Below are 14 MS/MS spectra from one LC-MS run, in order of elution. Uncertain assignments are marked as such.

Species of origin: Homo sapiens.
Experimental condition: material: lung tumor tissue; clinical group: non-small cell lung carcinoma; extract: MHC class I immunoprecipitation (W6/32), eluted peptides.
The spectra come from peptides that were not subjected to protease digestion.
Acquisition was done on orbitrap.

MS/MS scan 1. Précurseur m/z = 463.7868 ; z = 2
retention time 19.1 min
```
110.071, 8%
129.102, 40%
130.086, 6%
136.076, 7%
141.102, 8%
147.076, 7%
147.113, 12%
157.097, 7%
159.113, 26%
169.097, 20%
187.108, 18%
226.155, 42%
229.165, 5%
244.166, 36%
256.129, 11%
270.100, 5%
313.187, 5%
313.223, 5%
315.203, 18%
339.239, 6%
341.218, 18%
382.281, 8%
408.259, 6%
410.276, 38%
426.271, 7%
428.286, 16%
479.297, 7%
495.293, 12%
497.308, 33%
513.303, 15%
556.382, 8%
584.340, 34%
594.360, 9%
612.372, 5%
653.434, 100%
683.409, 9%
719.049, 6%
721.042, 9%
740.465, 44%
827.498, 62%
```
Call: VSSPKLAPK
How sure: very high
Formula: C42H75N11O12 | Order not shown by the fragments: none
Ions assigned:
```
110.071, 8% ?
129.102, 40% y(1)-H2O
130.086, 6% y(1)-NH3
136.076, 7% ?
141.102, 8% ?
147.076, 7% ?
147.113, 12% y(1)
157.097, 7% ?
159.113, 26% a(2)
169.097, 20% b(2)-H2O
187.108, 18% b(2)
226.155, 42% y(2)-H2O
229.165, 5% ?
244.166, 36% y(2)
256.129, 11% b(3)-H2O
270.100, 5% ?
313.187, 5% internal SPK
313.223, 5% internal KLA
315.203, 18% y(3)
339.239, 6% internal PKL
341.218, 18% ?
382.281, 8% ?
408.259, 6% ?
410.276, 38% y(4)-H2O
426.271, 7% internal SPKL
428.286, 16% y(4)
479.297, 7% ?
495.293, 12% ?
497.308, 33% ?
513.303, 15% ?
556.382, 8% y(5)
584.340, 34% ?
594.360, 9% b(6)-H2O
612.372, 5% b(6)
653.434, 100% y(6)
683.409, 9% b(7)
719.049, 6% ?
721.042, 9% ?
740.465, 44% y(7)
827.498, 62% y(8)
```

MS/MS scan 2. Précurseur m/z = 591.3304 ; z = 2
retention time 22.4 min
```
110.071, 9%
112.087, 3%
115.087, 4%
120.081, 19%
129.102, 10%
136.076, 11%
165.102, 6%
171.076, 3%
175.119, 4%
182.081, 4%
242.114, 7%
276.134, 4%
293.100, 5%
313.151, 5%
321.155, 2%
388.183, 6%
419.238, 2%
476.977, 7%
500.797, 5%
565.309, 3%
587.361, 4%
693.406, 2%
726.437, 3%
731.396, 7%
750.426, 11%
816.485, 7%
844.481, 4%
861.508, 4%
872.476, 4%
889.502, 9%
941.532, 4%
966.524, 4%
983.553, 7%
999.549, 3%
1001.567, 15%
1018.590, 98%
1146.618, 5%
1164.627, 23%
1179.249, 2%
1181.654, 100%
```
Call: FQRGKNLRY
How sure: very high
Formula: C53H84N18O13 | Order not shown by the fragments: F1-Q2
Ions assigned:
```
110.071, 9% ?
112.087, 3% Imm-R-NH3
115.087, 4% ?
120.081, 19% Imm-F
129.102, 10% ?
136.076, 11% Imm-Y
165.102, 6% ?
171.076, 3% ?
175.119, 4% ?
182.081, 4% y(1)
242.114, 7% ?
276.134, 4% b(2)
293.100, 5% ?
313.151, 5% ?
321.155, 2% y(2)-NH3
388.183, 6% ?
419.238, 2% ?
476.977, 7% ?
500.797, 5% b(8)++
565.309, 3% y(4)
587.361, 4% ?
693.406, 2% y(5)
726.437, 3% ?
731.396, 7% b(6)
750.426, 11% y(6)
816.485, 7% a(7)
844.481, 4% b(7)
861.508, 4% ?
872.476, 4% ?
889.502, 9% y(7)-NH3
941.532, 4% ?
966.524, 4% ?
983.553, 7% b(8)-NH3
999.549, 3% ?
1001.567, 15% ?
1018.590, 98% ?
1146.618, 5% ?
1164.627, 23% ?
1179.249, 2% ?
1181.654, 100% parent
```

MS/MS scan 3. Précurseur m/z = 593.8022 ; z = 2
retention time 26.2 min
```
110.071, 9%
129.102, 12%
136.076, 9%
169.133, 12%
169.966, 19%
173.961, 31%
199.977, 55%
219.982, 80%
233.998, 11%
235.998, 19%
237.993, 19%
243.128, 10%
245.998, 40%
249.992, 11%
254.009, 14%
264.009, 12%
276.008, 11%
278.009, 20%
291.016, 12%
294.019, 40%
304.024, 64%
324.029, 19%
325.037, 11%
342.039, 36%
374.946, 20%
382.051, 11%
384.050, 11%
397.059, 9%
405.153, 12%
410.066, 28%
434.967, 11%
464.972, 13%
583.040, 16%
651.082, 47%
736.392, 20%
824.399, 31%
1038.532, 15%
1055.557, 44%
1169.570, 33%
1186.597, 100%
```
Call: no reliable match

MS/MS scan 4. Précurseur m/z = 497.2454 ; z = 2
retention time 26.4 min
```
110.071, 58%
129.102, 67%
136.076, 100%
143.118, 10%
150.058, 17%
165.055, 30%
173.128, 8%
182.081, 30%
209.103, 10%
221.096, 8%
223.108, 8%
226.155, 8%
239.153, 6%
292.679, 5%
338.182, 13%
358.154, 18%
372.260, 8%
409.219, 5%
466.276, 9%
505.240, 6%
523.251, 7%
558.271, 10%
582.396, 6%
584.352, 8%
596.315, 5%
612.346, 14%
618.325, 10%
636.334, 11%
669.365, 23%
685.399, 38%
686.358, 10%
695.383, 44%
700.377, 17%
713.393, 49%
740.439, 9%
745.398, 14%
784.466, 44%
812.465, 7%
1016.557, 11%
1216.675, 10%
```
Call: GSYKSIHAM
How sure: very high
Formula: C43H68N12O13S | Order not shown by the fragments: G1-Y3
Ions assigned:
```
110.071, 58% Imm-H
129.102, 67% ?
136.076, 100% Imm-Y
143.118, 10% ?
150.058, 17% y(1)
165.055, 30% ?
173.128, 8% ?
182.081, 30% ?
209.103, 10% ?
221.096, 8% y(2)
223.108, 8% ?
226.155, 8% ?
239.153, 6% ?
292.679, 5% ?
338.182, 13% internal SIH
358.154, 18% y(3)
372.260, 8% ?
409.219, 5% internal SIHA
466.276, 9% internal KSIH
505.240, 6% b(5)-H2O
523.251, 7% b(5)
558.271, 10% y(5)
582.396, 6% ?
584.352, 8% ?
596.315, 5% ?
612.346, 14% ?
618.325, 10% b(6)-H2O
636.334, 11% b(6)
669.365, 23% ?
685.399, 38% ?
686.358, 10% y(6)
695.383, 44% ?
700.377, 17% ?
713.393, 49% ?
740.439, 9% ?
745.398, 14% ?
784.466, 44% ?
812.465, 7% ?
1016.557, 11% ?
1216.675, 10% ?
```

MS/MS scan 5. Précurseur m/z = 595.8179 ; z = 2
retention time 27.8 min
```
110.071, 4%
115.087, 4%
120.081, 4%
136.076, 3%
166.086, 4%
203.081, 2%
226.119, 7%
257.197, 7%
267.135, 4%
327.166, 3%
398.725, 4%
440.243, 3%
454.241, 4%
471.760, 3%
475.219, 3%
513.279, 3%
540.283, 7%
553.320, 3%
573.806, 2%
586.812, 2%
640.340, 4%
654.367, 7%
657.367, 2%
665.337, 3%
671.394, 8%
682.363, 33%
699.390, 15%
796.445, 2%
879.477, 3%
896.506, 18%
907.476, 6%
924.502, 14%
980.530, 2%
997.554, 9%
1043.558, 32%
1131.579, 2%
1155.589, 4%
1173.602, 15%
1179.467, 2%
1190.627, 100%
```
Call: RLRSGEPQTF
How sure: high
Formula: C51H83N17O16 | Order not shown by the fragments: R1-E6
Ions assigned:
```
110.071, 4% ?
115.087, 4% ?
120.081, 4% Imm-F
136.076, 3% ?
166.086, 4% y(1)
203.081, 2% ?
226.119, 7% ?
257.197, 7% ?
267.135, 4% y(2)
327.166, 3% internal PQT
398.725, 4% b(7)++
440.243, 3% ?
454.241, 4% b(8)-NH3++
471.760, 3% ?
475.219, 3% y(4)-NH3
513.279, 3% b(9)++
540.283, 7% ?
553.320, 3% b(5)-NH3
573.806, 2% ?
586.812, 2% parent-H2O++
640.340, 4% ?
654.367, 7% ?
657.367, 2% ?
665.337, 3% ?
671.394, 8% a(6)
682.363, 33% b(6)-NH3
699.390, 15% b(6)
796.445, 2% b(7)
879.477, 3% ?
896.506, 18% a(8)
907.476, 6% b(8)-NH3
924.502, 14% b(8)
980.530, 2% ?
997.554, 9% ?
1043.558, 32% ?
1131.579, 2% ?
1155.589, 4% ?
1173.602, 15% ?
1179.467, 2% ?
1190.627, 100% parent
```

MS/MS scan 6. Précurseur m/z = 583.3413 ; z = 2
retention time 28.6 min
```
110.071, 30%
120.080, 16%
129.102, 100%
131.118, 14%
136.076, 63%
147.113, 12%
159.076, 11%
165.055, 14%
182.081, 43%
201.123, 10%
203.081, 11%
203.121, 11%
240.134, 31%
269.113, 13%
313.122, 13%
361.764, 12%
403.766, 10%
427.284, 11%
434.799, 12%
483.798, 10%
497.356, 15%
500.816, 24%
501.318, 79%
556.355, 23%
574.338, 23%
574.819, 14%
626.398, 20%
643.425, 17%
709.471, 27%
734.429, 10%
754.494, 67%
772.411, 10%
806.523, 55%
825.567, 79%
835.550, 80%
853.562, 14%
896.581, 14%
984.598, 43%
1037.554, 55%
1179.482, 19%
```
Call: RLVKEKVMY
How sure: very high
Formula: C53H92N14O13S | Order not shown by the fragments: R1-K4
Ions assigned:
```
110.071, 30% ?
120.080, 16% ?
129.102, 100% ?
131.118, 14% ?
136.076, 63% Imm-Y
147.113, 12% ?
159.076, 11% ?
165.055, 14% ?
182.081, 43% y(1)
201.123, 10% ?
203.081, 11% ?
203.121, 11% ?
240.134, 31% ?
269.113, 13% ?
313.122, 13% y(2)
361.764, 12% ?
403.766, 10% ?
427.284, 11% b(7)++
434.799, 12% ?
483.798, 10% b(8)-H2O++
497.356, 15% b(4)
500.816, 24% ?
501.318, 79% ?
556.355, 23% ?
574.338, 23% parent-H2O++
574.819, 14% ?
626.398, 20% b(5)
643.425, 17% ?
709.471, 27% ?
734.429, 10% ?
754.494, 67% b(6)
772.411, 10% ?
806.523, 55% ?
825.567, 79% a(7)
835.550, 80% b(7)-H2O
853.562, 14% b(7)
896.581, 14% ?
984.598, 43% b(8)
1037.554, 55% ?
1179.482, 19% ?
```

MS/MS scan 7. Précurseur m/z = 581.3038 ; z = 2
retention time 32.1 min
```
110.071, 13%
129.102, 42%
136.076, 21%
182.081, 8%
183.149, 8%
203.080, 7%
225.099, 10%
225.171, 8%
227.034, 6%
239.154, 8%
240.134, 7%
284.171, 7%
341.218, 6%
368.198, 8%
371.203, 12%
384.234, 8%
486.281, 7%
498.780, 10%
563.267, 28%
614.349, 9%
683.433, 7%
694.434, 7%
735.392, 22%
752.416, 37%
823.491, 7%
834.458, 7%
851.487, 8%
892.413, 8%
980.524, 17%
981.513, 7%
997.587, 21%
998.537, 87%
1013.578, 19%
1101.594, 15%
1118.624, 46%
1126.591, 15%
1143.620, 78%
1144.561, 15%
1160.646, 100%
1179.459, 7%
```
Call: RLNPRDVEY
How sure: very high
Formula: C50H80N16O16 | Order not shown by the fragments: R1-L2, P4-D6
Ions assigned:
```
110.071, 13% ?
129.102, 42% ?
136.076, 21% Imm-Y
182.081, 8% y(1)
183.149, 8% ?
203.080, 7% ?
225.099, 10% ?
225.171, 8% ?
227.034, 6% ?
239.154, 8% ?
240.134, 7% ?
284.171, 7% ?
341.218, 6% ?
368.198, 8% b(6)-NH3++
371.203, 12% ?
384.234, 8% b(3)
486.281, 7% ?
498.780, 10% ?
563.267, 28% ?
614.349, 9% ?
683.433, 7% ?
694.434, 7% ?
735.392, 22% b(6)-NH3
752.416, 37% b(6)
823.491, 7% a(7)
834.458, 7% b(7)-NH3
851.487, 8% b(7)
892.413, 8% y(7)
980.524, 17% b(8)
981.513, 7% ?
997.587, 21% ?
998.537, 87% ?
1013.578, 19% ?
1101.594, 15% ?
1118.624, 46% ?
1126.591, 15% ?
1143.620, 78% ?
1144.561, 15% ?
1160.646, 100% ?
1179.459, 7% ?
```

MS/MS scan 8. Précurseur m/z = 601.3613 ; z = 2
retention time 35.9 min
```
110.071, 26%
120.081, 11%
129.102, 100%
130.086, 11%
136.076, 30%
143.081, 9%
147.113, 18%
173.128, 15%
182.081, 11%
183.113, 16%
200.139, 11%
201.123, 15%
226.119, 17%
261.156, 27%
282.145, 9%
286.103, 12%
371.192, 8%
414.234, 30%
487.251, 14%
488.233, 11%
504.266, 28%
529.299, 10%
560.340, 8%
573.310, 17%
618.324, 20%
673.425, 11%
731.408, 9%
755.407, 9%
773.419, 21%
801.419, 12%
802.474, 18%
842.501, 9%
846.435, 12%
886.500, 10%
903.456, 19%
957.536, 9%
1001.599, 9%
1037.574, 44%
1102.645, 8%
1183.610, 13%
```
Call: VTAKELSLVNK
How sure: very high
Formula: C53H96N14O17 | Order not shown by the fragments: A3-K4, S7-L8
Ions assigned:
```
110.071, 26% ?
120.081, 11% ?
129.102, 100% y(1)-H2O
130.086, 11% y(1)-NH3
136.076, 30% ?
143.081, 9% ?
147.113, 18% y(1)
173.128, 15% a(2)
182.081, 11% ?
183.113, 16% b(2)-H2O
200.139, 11% ?
201.123, 15% b(2)
226.119, 17% ?
261.156, 27% y(2)
282.145, 9% ?
286.103, 12% ?
371.192, 8% ?
414.234, 30% internal SLVN
487.251, 14% ?
488.233, 11% ?
504.266, 28% ?
529.299, 10% b(5)
560.340, 8% y(5)
573.310, 17% ?
618.324, 20% ?
673.425, 11% y(6)
731.408, 9% ?
755.407, 9% ?
773.419, 21% ?
801.419, 12% ?
802.474, 18% y(7)
842.501, 9% b(8)
846.435, 12% ?
886.500, 10% ?
903.456, 19% ?
957.536, 9% ?
1001.599, 9% y(9)
1037.574, 44% ?
1102.645, 8% y(10)
1183.610, 13% ?
```

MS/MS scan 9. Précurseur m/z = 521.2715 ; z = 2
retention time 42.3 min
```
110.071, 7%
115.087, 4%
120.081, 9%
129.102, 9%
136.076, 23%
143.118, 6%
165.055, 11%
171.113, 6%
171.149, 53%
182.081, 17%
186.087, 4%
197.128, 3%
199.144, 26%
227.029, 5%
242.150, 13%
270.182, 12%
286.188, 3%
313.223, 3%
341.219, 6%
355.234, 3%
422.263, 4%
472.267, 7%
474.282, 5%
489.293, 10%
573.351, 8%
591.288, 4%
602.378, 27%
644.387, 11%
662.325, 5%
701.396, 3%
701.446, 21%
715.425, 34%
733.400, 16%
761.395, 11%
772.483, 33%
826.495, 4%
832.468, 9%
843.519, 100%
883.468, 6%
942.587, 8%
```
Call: GTFERAVVY
How sure: high
Formula: C48H72N12O14 | Order not shown by the fragments: G1-T2, F3-R5
Ions assigned:
```
110.071, 7% ?
115.087, 4% ?
120.081, 9% Imm-F
129.102, 9% ?
136.076, 23% Imm-Y
143.118, 6% ?
165.055, 11% ?
171.113, 6% ?
171.149, 53% ?
182.081, 17% y(1)
186.087, 4% ?
197.128, 3% ?
199.144, 26% ?
227.029, 5% ?
242.150, 13% ?
270.182, 12% ?
286.188, 3% ?
313.223, 3% ?
341.219, 6% ?
355.234, 3% ?
422.263, 4% ?
472.267, 7% ?
474.282, 5% ?
489.293, 10% ?
573.351, 8% ?
591.288, 4% b(5)
602.378, 27% ?
644.387, 11% ?
662.325, 5% b(6)
701.396, 3% ?
701.446, 21% ?
715.425, 34% ?
733.400, 16% a(7)
761.395, 11% b(7)
772.483, 33% ?
826.495, 4% ?
832.468, 9% ?
843.519, 100% ?
883.468, 6% y(7)
942.587, 8% ?
```
Apparently also in the isolation window: VVAAVIWRK, charge 2, m/z 521.33; its peaks: b(2) 199.14, b(3) 270.18, b(4) 341.22, y(3) 489.29, y(4) 602.38, y(5) 701.45, y(6) 772.48, y(7) 843.52, y(8) 942.59

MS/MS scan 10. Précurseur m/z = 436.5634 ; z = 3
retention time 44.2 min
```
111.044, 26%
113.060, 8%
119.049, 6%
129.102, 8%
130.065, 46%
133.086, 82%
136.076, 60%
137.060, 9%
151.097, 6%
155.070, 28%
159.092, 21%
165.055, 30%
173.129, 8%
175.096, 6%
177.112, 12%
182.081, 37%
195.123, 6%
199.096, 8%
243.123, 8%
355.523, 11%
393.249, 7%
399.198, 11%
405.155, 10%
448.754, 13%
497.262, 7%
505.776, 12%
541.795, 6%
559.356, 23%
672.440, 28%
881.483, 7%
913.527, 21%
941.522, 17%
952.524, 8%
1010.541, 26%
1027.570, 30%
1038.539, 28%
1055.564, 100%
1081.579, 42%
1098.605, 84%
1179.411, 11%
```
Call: RQKRWWNAY
How sure: high
Formula: C61H86N20O13 | Order not shown by the fragments: R1-W6
Ions assigned:
```
111.044, 26% ?
113.060, 8% ?
119.049, 6% ?
129.102, 8% ?
130.065, 46% ?
133.086, 82% ?
136.076, 60% Imm-Y
137.060, 9% ?
151.097, 6% ?
155.070, 28% ?
159.092, 21% Imm-W
165.055, 30% ?
173.129, 8% ?
175.096, 6% ?
177.112, 12% ?
182.081, 37% y(1)
195.123, 6% ?
199.096, 8% ?
243.123, 8% ?
355.523, 11% ?
393.249, 7% ?
399.198, 11% ?
405.155, 10% ?
448.754, 13% ?
497.262, 7% ?
505.776, 12% ?
541.795, 6% ?
559.356, 23% ?
672.440, 28% ?
881.483, 7% ?
913.527, 21% a(6)
941.522, 17% b(6)
952.524, 8% ?
1010.541, 26% ?
1027.570, 30% a(7)
1038.539, 28% b(7)-NH3
1055.564, 100% b(7)
1081.579, 42% ?
1098.605, 84% ?
1179.411, 11% ?
```

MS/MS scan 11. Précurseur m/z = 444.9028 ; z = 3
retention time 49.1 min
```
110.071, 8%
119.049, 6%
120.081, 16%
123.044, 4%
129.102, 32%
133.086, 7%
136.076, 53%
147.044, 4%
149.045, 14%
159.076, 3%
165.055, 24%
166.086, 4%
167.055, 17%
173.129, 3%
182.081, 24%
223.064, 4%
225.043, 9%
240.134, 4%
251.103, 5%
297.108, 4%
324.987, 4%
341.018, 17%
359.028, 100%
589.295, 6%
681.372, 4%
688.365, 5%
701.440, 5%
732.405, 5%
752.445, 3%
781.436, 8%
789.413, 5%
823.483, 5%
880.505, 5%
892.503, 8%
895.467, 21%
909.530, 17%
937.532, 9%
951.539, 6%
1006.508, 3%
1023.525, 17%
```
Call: KQYIRTFVDY
How sure: high
Formula: C63H93N15O17 | Order not shown by the fragments: K1-F7
Ions assigned:
```
110.071, 8% ?
119.049, 6% ?
120.081, 16% b(2)-H2O++
123.044, 4% ?
129.102, 32% ?
133.086, 7% ?
136.076, 53% Imm-Y
147.044, 4% ?
149.045, 14% ?
159.076, 3% ?
165.055, 24% ?
166.086, 4% ?
167.055, 17% ?
173.129, 3% ?
182.081, 24% y(1)
223.064, 4% ?
225.043, 9% ?
240.134, 4% b(2)-NH3
251.103, 5% ?
297.108, 4% y(2)
324.987, 4% ?
341.018, 17% ?
359.028, 100% ?
589.295, 6% ?
681.372, 4% ?
688.365, 5% ?
701.440, 5% ?
732.405, 5% ?
752.445, 3% ?
781.436, 8% ?
789.413, 5% ?
823.483, 5% ?
880.505, 5% ?
892.503, 8% ?
895.467, 21% y(7)-H2O
909.530, 17% a(7)
937.532, 9% b(7)
951.539, 6% ?
1006.508, 3% ?
1023.525, 17% ?
```

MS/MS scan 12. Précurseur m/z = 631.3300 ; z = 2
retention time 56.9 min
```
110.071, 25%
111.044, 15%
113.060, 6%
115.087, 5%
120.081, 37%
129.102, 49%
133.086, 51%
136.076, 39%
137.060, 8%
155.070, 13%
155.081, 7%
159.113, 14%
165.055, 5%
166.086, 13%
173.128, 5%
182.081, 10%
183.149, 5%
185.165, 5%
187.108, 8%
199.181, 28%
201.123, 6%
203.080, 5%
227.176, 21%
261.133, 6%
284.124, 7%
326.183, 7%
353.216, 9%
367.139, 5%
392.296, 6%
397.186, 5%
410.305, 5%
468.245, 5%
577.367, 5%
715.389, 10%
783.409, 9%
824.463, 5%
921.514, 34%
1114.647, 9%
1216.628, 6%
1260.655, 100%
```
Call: RQLQQELEAF
How sure: low
Ions assigned:
```
110.071, 25% ?
111.044, 15% ?
113.060, 6% ?
115.087, 5% ?
120.081, 37% Imm-F
129.102, 49% ?
133.086, 51% ?
136.076, 39% ?
137.060, 8% ?
155.070, 13% ?
155.081, 7% ?
159.113, 14% ?
165.055, 5% ?
166.086, 13% y(1)
173.128, 5% ?
182.081, 10% ?
183.149, 5% ?
185.165, 5% ?
187.108, 8% ?
199.181, 28% ?
201.123, 6% ?
203.080, 5% ?
227.176, 21% ?
261.133, 6% ?
284.124, 7% ?
326.183, 7% ?
353.216, 9% ?
367.139, 5% ?
392.296, 6% ?
397.186, 5% ?
410.305, 5% ?
468.245, 5% ?
577.367, 5% ?
715.389, 10% ?
783.409, 9% b(6)
824.463, 5% ?
921.514, 34% ?
1114.647, 9% ?
1216.628, 6% ?
1260.655, 100% ?
```

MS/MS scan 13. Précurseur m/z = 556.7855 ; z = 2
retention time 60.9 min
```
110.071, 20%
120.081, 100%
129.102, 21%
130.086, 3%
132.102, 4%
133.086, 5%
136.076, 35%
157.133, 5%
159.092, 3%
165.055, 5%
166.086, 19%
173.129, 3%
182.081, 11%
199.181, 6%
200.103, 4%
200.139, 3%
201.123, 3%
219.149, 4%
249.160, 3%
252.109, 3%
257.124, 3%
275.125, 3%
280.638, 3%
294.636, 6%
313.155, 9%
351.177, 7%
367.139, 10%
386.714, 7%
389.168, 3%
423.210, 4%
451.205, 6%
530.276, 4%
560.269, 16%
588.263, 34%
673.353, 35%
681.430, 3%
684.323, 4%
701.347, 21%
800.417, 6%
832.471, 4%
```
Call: AQNHHLVFF
How sure: very high
Formula: C53H73N15O12 | Order not shown by the fragments: A1-Q2, N3-H4
Ions assigned:
```
110.071, 20% Imm-H
120.081, 100% Imm-F
129.102, 21% ?
130.086, 3% ?
132.102, 4% ?
133.086, 5% ?
136.076, 35% ?
157.133, 5% ?
159.092, 3% ?
165.055, 5% ?
166.086, 19% y(1)
173.129, 3% ?
182.081, 11% ?
199.181, 6% ?
200.103, 4% b(2)
200.139, 3% ?
201.123, 3% ?
219.149, 4% ?
249.160, 3% ?
252.109, 3% internal NH
257.124, 3% ?
275.125, 3% internal HH
280.638, 3% ?
294.636, 6% b(5)++
313.155, 9% y(2)
351.177, 7% b(6)++
367.139, 10% ?
386.714, 7% ?
389.168, 3% internal NHH
423.210, 4% a(4)
451.205, 6% b(4)
530.276, 4% ?
560.269, 16% a(5)
588.263, 34% b(5)
673.353, 35% a(6)
681.430, 3% ?
684.323, 4% b(6)-NH3
701.347, 21% b(6)
800.417, 6% b(7)
832.471, 4% ?
```

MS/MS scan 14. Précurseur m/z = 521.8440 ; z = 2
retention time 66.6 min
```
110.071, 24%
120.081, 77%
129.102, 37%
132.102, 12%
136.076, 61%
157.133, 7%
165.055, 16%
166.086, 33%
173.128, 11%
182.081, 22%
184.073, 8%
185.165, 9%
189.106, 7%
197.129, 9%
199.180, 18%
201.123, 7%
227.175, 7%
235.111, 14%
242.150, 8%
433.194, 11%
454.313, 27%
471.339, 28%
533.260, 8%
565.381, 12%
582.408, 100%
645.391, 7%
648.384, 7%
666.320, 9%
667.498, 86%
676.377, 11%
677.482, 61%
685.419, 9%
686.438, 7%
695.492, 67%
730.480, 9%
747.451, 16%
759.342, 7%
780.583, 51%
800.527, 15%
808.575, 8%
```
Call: RLLAKIICL
How sure: very high
Formula: C48H91N13O10S | Order not shown by the fragments: R1-A4
Ions assigned:
```
110.071, 24% ?
120.081, 77% ?
129.102, 37% ?
132.102, 12% y(1)
136.076, 61% ?
157.133, 7% ?
165.055, 16% ?
166.086, 33% ?
173.128, 11% ?
182.081, 22% ?
184.073, 8% ?
185.165, 9% ?
189.106, 7% ?
197.129, 9% ?
199.180, 18% ?
201.123, 7% ?
227.175, 7% ?
235.111, 14% y(2)
242.150, 8% ?
433.194, 11% ?
454.313, 27% b(4)
471.339, 28% ?
533.260, 8% ?
565.381, 12% b(5)-NH3
582.408, 100% b(5)
645.391, 7% ?
648.384, 7% ?
666.320, 9% ?
667.498, 86% a(6)
676.377, 11% ?
677.482, 61% b(6)-H2O
685.419, 9% ?
686.438, 7% ?
695.492, 67% b(6)
730.480, 9% ?
747.451, 16% ?
759.342, 7% ?
780.583, 51% a(7)
800.527, 15% ?
808.575, 8% b(7)
```